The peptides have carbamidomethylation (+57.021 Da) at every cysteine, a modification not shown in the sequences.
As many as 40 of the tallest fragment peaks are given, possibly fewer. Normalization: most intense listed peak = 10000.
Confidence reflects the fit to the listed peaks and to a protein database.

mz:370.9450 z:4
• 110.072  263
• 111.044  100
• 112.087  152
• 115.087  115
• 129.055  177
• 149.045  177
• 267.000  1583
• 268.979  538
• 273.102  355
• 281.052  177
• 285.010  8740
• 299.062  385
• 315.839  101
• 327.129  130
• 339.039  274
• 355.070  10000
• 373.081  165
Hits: none found
Observed mass: 1479.751 Da

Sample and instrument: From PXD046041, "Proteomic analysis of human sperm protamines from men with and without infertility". Species: Homo sapiens. Sample conditions: material: sperm; extract: acid-extracted protamines, gel bands of protamine 1 and 2. Proteins were proteolysed with chymotrypsin. Which instrument? Orbitrap Fusion Lumos.